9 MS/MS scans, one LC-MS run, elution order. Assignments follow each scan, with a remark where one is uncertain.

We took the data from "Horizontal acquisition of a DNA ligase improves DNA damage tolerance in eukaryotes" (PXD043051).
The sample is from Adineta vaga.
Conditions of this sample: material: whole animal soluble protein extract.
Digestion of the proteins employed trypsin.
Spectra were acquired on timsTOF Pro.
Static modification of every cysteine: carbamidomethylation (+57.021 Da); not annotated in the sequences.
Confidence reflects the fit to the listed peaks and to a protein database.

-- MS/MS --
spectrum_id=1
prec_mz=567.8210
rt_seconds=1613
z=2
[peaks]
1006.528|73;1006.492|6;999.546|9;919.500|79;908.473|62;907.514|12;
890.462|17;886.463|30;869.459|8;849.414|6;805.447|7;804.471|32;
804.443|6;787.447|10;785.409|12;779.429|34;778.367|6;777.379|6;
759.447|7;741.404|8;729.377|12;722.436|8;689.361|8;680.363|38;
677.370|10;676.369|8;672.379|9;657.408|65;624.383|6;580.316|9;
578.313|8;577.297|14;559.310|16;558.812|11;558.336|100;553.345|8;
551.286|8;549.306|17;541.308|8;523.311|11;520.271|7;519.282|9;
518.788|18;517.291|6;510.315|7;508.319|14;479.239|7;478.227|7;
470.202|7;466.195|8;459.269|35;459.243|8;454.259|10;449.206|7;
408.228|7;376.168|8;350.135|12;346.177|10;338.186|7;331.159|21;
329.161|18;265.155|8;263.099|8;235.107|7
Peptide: KSDFVVLNGR (prob. 99%)
Bond coverage: 7 of 9
Peak identities: y(3) +NGR at 346.177; y(4) +L at 459.269; y(5) +V at 558.336; y(6) +V at 657.408; y(7) +F at 804.471; y(8) +D at 919.500; y(9) +S at 1006.528; b(3) +KSD at 331.159; b(4) +F at 478.227; b(5) +V at 577.297; b(6) +V at 676.369; y(3)-NH3 at 329.161; y(5)-NH3 at 541.308; y(7)-NH3 at 787.447; b(8)-NH3 at 886.463; a(5) at 549.306; p-H2O²⁺ at 558.812; p-NH3²⁺ at 559.310; int. SDF at 350.135

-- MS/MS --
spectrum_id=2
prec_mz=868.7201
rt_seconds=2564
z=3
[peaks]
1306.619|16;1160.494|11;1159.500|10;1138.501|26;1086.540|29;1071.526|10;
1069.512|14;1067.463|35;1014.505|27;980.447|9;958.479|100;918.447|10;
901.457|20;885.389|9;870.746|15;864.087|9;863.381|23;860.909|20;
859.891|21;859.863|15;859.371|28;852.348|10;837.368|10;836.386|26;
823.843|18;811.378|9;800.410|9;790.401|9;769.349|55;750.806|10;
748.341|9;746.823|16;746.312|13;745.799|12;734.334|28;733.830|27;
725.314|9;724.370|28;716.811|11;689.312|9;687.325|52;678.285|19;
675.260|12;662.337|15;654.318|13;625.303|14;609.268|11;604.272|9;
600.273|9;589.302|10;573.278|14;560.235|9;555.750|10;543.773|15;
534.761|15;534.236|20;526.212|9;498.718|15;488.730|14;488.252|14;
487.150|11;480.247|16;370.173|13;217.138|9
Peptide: N[+0.9840]GGEIHQVCAACGYQGTINMASHK (prob. 95%)
Bond coverage: 13 of 23
Peak identities: y(5) at 573.278; y(6) +N at 687.325; y(7) +I at 800.410; y(8) +T at 901.457; y(9) +G at 958.479; y(10) +Q at 1086.540; y(10)²⁺ at 543.773; y(11)²⁺ +Y at 625.303; y(12) +G at 1306.619; y(13)²⁺ +C at 733.830; y(14)²⁺ +A at 769.349; b(6) at 609.268; b(8) +QV at 836.386; b(9)²⁺ +C at 498.718; b(10) +A at 1067.463; b(10)²⁺ at 534.236; b(11) +A at 1138.501; b(13)²⁺ +CG at 678.285; b(15)²⁺ +YQ at 823.843; b(16)²⁺ +G at 852.348; y(10)-NH3 at 1069.512; y(10)-H2O²⁺ at 534.761; y(13)-NH3²⁺ at 725.314; b(14)-H2O²⁺ at 750.806; y(13)²⁺ isotope at 734.334

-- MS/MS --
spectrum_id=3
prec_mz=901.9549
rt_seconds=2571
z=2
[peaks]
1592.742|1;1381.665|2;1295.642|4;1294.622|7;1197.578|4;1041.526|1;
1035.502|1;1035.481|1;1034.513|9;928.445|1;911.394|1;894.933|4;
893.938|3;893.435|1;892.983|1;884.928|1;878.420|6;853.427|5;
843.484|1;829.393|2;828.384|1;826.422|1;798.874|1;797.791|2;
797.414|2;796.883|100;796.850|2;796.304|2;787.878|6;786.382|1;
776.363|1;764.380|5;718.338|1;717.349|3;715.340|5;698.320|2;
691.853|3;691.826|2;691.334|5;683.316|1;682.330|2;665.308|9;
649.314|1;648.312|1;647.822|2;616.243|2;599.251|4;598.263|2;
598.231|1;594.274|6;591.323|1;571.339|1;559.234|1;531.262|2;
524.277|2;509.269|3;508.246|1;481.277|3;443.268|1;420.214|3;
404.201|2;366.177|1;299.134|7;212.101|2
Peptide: PIPNSPYGVNVASSSDAK (prob. 99%)
Bond coverage: 12 of 17
Peak identities: y(4) at 420.214; y(6) +SS at 594.274; y(7) +A at 665.308; y(8) +V at 764.380; y(9) +N at 878.420; y(11) +GV at 1034.513; y(12) +Y at 1197.578; y(13) +P at 1294.622; y(13)²⁺ at 647.822; y(14) +S at 1381.665; y(14)²⁺ at 691.334; y(16) +PN at 1592.742; y(16)²⁺ at 796.883; y(17)²⁺ +I at 853.427; b(5) at 509.269; b(8) +PYG at 826.422; y(14)-H2O²⁺ at 682.330; y(16)-H2O²⁺ at 787.878; a(5) at 481.277; p-NH3²⁺ at 893.435; int. PN at 212.101; int. PNS at 299.134; p-NH3²⁺ isotope at 893.938

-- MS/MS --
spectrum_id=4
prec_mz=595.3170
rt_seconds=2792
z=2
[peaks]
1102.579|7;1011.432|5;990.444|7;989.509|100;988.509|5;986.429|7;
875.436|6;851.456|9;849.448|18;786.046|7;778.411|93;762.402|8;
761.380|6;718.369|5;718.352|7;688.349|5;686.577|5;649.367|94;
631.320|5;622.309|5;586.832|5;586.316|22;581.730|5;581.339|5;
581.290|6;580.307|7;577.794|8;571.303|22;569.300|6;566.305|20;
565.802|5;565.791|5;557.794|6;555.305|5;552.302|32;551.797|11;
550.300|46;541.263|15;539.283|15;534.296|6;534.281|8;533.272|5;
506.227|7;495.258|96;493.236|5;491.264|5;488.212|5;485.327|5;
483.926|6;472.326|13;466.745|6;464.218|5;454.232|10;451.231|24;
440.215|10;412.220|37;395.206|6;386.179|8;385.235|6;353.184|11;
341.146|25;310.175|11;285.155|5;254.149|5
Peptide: SLGT[-18.0106]AEVVFER (prob. 90%)
Bond coverage: 8 of 10
Peak identities: y(3) +FER at 451.231; y(4) +V at 550.300; y(5) +V at 649.367; y(6) +E at 778.411; y(7) +A at 849.448; y(8)²⁺ +T[-18.0106] at 466.745; y(9) +G at 989.509; y(9)²⁺ at 495.258; y(10)²⁺ +L at 551.797; b(5) at 412.220; b(6) +E at 541.263; y(4)-NH3 at 533.272; y(6)-NH3 at 761.380; p-H2O²⁺ at 586.316; int. LGT[-18.0106] at 254.149; int. GT[-18.0106]AE at 341.146

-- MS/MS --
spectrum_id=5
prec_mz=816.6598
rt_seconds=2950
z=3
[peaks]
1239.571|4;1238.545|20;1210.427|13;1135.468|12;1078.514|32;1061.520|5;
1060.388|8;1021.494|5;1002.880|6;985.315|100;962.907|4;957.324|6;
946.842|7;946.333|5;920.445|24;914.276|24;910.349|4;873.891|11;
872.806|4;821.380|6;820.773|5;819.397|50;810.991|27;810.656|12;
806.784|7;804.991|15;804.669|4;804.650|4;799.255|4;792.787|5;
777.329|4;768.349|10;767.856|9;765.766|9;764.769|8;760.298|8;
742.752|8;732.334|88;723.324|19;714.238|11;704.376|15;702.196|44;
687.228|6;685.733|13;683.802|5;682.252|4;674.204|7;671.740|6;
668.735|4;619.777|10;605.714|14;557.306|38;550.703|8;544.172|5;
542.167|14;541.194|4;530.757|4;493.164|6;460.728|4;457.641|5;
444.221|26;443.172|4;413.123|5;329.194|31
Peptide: DCHECPDAPQCGTTDFLDPGR (prob. 60%) or DCHECPDAPQCGTESFLDPGR (prob. 10%) or DCHECPEGPQCGTTDFLDPGR (prob. 5%)
Peak identities under the best match: y(3) +PGR at 329.194; y(4) +D at 444.221; y(5) +L at 557.306; y(6) +F at 704.376; y(7) +D at 819.397; y(8) +T at 920.445; y(8)²⁺ at 460.728; y(9) +T at 1021.494; y(10) +G at 1078.514; y(11) +C at 1238.545; y(11)²⁺ at 619.777; y(12)²⁺ +Q at 683.802; y(13)²⁺ +P at 732.334; y(14)²⁺ +A at 767.856; y(16)²⁺ +PD at 873.891; b(3) +DCH at 413.123; b(4) +E at 542.167; b(5) +C at 702.196; b(6) +P at 799.255; b(7) +D at 914.276; b(7)²⁺ at 457.641; b(8) +A at 985.315; b(8)²⁺ at 493.164; b(10) +PQ at 1210.427; b(10)²⁺ at 605.714; b(11)²⁺ +C at 685.733; b(12)²⁺ +G at 714.238; b(13)²⁺ +T at 764.769; b(15)²⁺ +TD at 872.806; b(16)²⁺ +F at 946.333; b(17)²⁺ +L at 1002.880; b(18)²⁺ +D at 1060.388; y(10)-H2O²⁺ at 530.757; y(13)-H2O²⁺ at 723.324; b(14)-NH3²⁺ at 806.784; a(5) at 674.204; a(8) at 957.324; p-H2O³⁺ at 810.656; p-NH3³⁺ at 810.991; int. PQCG at 443.172; b(16)²⁺ isotope at 946.842

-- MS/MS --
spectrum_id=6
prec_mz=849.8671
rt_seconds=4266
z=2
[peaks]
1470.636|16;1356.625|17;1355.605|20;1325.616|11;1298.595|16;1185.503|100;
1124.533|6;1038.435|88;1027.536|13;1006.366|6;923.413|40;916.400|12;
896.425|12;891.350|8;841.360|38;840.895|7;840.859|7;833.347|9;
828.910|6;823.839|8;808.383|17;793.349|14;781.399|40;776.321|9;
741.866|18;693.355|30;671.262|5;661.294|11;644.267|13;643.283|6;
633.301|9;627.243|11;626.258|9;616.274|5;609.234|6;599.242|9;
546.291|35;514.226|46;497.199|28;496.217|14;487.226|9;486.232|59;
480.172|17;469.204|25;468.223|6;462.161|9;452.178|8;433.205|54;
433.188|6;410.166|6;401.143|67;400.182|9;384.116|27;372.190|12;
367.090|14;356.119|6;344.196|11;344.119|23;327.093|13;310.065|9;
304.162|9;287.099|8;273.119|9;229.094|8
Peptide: not identified

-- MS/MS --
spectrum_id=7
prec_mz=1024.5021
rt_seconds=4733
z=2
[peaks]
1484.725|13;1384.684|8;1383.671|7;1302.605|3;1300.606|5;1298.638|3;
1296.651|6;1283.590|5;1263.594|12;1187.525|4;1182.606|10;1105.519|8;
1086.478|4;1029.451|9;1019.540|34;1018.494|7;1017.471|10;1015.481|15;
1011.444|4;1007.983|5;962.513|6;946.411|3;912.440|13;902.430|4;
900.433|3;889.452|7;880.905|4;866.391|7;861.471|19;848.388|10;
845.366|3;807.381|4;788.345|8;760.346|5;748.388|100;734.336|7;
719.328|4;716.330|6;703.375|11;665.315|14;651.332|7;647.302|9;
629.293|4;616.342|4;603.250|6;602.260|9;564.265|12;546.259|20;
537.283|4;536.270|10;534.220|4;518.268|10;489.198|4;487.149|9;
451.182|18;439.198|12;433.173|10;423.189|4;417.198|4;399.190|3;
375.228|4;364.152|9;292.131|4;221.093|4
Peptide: unidentified

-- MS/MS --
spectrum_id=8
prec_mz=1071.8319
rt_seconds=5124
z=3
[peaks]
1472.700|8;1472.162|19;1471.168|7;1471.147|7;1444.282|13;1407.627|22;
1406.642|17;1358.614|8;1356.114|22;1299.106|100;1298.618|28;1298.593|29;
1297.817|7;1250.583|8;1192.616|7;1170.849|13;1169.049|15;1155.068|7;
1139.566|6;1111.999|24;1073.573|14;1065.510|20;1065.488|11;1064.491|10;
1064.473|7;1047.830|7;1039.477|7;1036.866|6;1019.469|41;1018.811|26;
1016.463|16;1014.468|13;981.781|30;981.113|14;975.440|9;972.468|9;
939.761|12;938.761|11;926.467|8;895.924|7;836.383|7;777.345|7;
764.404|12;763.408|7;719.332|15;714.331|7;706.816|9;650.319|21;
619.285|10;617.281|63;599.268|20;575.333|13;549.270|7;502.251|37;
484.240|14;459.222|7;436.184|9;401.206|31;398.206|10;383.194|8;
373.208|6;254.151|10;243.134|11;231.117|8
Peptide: ASIETDPYIFHCLIDHDVCYITLCEK selected as M+1 (prob. 85%)
Bond coverage: 14 of 25
Peak identities: y(3) +CEK at 436.184; y(4) +L at 549.270; y(5) +T at 650.319; y(6) +I at 763.408; y(7) +Y at 926.467; y(11)²⁺ at 719.332; y(17)²⁺ at 1111.999; y(20)²⁺ +PYI at 1298.593; y(21)²⁺ +D at 1356.114; y(22)²⁺ +T at 1406.642; y(23)²⁺ +E at 1471.168; y(23)³⁺ at 981.113; y(24)³⁺ +I at 1018.811; b(4) at 401.206; b(5) +T at 502.251; b(6) +D at 617.281; b(7) +P at 714.331; b(17)²⁺ at 1014.468; b(3)-H2O at 254.151; b(4)-H2O at 383.194; b(5)-H2O at 484.240; b(6)-H2O at 599.268; b(9)-H2O at 972.468; a(4) at 373.208; p-H2O³⁺ at 1065.488; y(6) isotope at 764.404; y(20)²⁺ isotope at 1299.106

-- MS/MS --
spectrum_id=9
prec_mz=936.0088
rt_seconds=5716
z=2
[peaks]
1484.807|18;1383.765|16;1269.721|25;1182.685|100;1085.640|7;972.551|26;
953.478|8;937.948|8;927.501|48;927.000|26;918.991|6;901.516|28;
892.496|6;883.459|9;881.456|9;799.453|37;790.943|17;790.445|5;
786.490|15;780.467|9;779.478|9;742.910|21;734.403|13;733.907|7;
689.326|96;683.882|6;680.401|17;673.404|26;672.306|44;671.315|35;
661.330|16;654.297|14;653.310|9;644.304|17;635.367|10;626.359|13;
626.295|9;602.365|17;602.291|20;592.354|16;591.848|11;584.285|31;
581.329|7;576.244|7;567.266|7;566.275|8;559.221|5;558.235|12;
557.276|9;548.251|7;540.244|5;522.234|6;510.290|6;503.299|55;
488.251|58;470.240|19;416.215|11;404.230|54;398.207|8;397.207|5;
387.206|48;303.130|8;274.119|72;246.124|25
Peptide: no reliable match